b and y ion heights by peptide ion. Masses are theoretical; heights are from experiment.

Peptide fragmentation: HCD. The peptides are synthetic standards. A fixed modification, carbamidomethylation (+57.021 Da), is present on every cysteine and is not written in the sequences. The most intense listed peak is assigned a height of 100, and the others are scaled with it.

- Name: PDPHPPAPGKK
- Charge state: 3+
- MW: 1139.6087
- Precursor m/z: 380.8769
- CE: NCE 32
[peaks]
147.113 <32> [y1]
213.087 <39> [b2]
299.190 <10> [y6^2+]
332.229 <6> [y3]
347.716 <26> [y7^2+]
416.245 <8> [y8^2+]
429.282 <83> [y4]
447.199 <34> [b4]
500.319 <11> [y5]
597.372 <39> [y6]
694.425 <100> [y7]

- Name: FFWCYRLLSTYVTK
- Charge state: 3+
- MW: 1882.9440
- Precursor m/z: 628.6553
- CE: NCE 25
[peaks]
147.113 <2> [y1]
248.160 <3> [y2]
295.144 <13> [b2]
347.229 <1> [y3]
480.713 <2> [b6^2+]
481.223 <2> [b3]
510.292 <1> [y4]
537.255 <1> [b7^2+]
540.824 <1> [y9^2+]
611.340 <1> [y5]
622.356 <5> [y10^2+]
637.313 <1> [b9^2+]
641.254 <1> [b4]
698.372 <5> [y6]
702.371 <19> [y11^2+]
795.411 <100> [y12^2+]
811.456 <1> [y7]
868.945 <19> [y13^2+]
924.540 <1> [y8]
960.419 <1> [b6]
1073.503 <1> [b7]

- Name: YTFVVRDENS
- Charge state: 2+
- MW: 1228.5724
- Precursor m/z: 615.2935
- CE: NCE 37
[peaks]
106.050 <5> [y1]
220.093 <5> [y2]
265.118 <29> [b2]
412.187 <4> [b3]
464.162 <1> [y4]
511.255 <2> [b4]
620.263 <23> [y5]
719.332 <64> [y6]
766.425 <1> [b6]
818.400 <63> [y7]
881.452 <3> [b7]
965.469 <100> [y8]
1010.494 <4> [b8]
1066.516 <27> [y9]
1124.537 <2> [b9]

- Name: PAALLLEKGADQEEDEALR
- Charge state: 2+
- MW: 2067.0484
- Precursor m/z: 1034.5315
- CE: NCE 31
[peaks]
169.097 <7> [b2]
175.119 <19> [y1]
240.134 <45> [b3]
353.218 <58> [b4]
359.240 <9> [y3]
466.302 <50> [b5]
488.283 <26> [y4]
579.386 <21> [b6]
680.821 <12> [y12^2+]
708.429 <17> [b7]
801.884 <13> [y14^2+]
836.524 <8> [b8]
858.426 <14> [y15^2+]
914.968 <9> [y16^2+]
964.583 <8> [b10]
989.453 <34> [y8]
1104.480 <11> [y9]
1175.517 <14> [y10]
1232.539 <100> [y11]
1360.634 <44> [y12]
1489.677 <42> [y13]
1602.761 <41> [y14]
1715.845 <16> [y15]

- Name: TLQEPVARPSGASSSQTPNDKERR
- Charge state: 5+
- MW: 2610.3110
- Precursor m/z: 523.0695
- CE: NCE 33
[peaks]
166.114 <4> [y2^2+]
175.119 <15> [y1]
215.139 <36> [b2]
294.682 <27> [y4^2+]
305.498 <6> [y7^3+]
331.220 <9> [y2]
339.181 <3> [y8^3+]
343.198 <15> [b3]
352.196 <3> [y5^2+]
409.217 <6> [y6^2+]
410.878 <6> [y10^3+]
439.888 <4> [y11^3+]
457.744 <100> [y7^2+]
460.263 <4> [y3]
472.240 <13> [b4]
508.268 <64> [y8^2+]
568.807 <5> [b11^2+]
569.293 <5> [b5]
572.297 <32> [y9^2+]
588.358 <6> [y4]
604.325 <6> [b12^2+]
615.813 <42> [y10^2+]
624.981 <8> [y17^3+]
648.660 <41> [y18^3+]
659.329 <23> [y11^2+]
681.682 <19> [y19^3+]
702.845 <14> [y12^2+]
714.033 <73> [y20^3+]
757.047 <5> [y21^3+]
817.427 <9> [y6]

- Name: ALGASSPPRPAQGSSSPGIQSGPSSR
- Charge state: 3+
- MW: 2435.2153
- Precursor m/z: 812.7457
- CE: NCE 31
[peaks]
175.119 <2> [y1]
185.128 <20> [b2]
242.150 <40> [b3]
262.151 <2> [y2]
313.187 <9> [b4]
400.219 <3> [b5]
446.236 <5> [y4]
487.251 <3> [b6]
493.257 <33> [y10^2+]
503.257 <10> [y5]
536.773 <4> [y11^2+]
590.289 <19> [y6]
718.348 <24> [y7]
831.432 <3> [y8]
837.458 <4> [b9]
878.440 <4> [y18^2+]
888.453 <14> [y9]
926.967 <10> [y19^2+]
967.490 <11> [b21^2+]
975.493 <100> [y20^2+]
985.506 <45> [y10]
1019.009 <39> [y21^2+]
1044.527 <6> [b23^2+]
1062.525 <68> [y22^2+]
1072.538 <8> [y11]
1098.044 <8> [y23^2+]
1126.554 <73> [y24^2+]
1133.606 <2> [b12]
1159.570 <6> [y12]
1183.096 <2> [y25^2+]
1246.602 <3> [y13]
1303.624 <6> [y14]
1451.724 <8> [b16]
1599.772 <3> [y17]

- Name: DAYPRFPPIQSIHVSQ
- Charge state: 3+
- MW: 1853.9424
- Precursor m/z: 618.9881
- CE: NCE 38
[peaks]
147.076 <26> [y1]
187.071 <24> [b2]
234.108 <16> [y2]
302.148 <5> [b5^2+]
333.177 <4> [y3]
350.135 <7> [b3]
375.682 <14> [b6^2+]
424.208 <14> [b7^2+]
470.236 <31> [y4]
472.735 <5> [b8^2+]
553.304 <2> [y10^2+]
583.320 <5> [y5]
603.289 <27> [b5]
670.352 <15> [y6]
750.357 <100> [b6]
753.415 <10> [y13^2+]
798.410 <9> [y7]
847.410 <3> [b7]
911.495 <3> [y8]
1057.547 <9> [b9]
1105.600 <2> [y10]

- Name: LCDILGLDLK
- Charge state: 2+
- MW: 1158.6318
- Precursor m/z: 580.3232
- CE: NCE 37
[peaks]
147.113 <55> [y1]
260.197 <71> [y2]
274.122 <35> [b2]
375.224 <45> [y3]
389.149 <100> [b3]
488.308 <14> [y4]
502.233 <12> [b4]
545.329 <70> [y5]
658.413 <61> [y6]
771.497 <28> [y7]
886.524 <54> [y8]
1046.555 <21> [y9]

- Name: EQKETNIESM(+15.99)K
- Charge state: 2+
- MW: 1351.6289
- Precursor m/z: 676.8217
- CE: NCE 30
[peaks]
147.113 <46> [y1]
258.108 <45> [b2]
294.148 <37> [y2]
381.180 <85> [y3]
510.223 <62> [y4]
515.246 <18> [b4]
548.271 <85> [y9^2+]
737.350 <36> [y6]
838.398 <100> [y7]
967.440 <83> [y8]
1095.535 <58> [y9]

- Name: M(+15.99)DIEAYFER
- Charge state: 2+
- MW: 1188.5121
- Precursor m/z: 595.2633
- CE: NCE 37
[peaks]
175.119 <35> [y1]
263.070 <51> [b2]
304.162 <8> [y2]
376.154 <33> [b3]
451.230 <18> [y3]
505.196 <2> [b4]
614.293 <33> [y4]
685.330 <72> [y5]
814.373 <100> [y6]
927.457 <32> [y7]
1042.484 <14> [y8]

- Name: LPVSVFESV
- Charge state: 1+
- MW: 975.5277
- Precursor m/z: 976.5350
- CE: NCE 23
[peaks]
205.118 <1> [y2]
211.144 <5> [b2]
310.213 <8> [b3]
334.161 <5> [y3]
397.245 <17> [b4]
481.229 <8> [y4]
496.313 <64> [b5]
580.298 <5> [y5]
643.381 <59> [b6]
667.330 <19> [y6]
766.398 <3> [y7]
772.424 <100> [b7]
859.456 <48> [b8]
863.451 <14> [y8]

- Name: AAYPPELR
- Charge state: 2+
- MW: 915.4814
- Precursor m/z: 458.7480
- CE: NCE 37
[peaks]
143.081 <9> [b2]
175.119 <19> [y1]
257.653 <15> [y4^2+]
288.203 <46> [y2]
306.145 <2> [b3]
306.179 <47> [y5^2+]
387.711 <1> [y6^2+]
417.246 <7> [y3]
514.298 <93> [y4]
611.351 <100> [y5]
774.414 <10> [y6]
845.452 <1> [y7]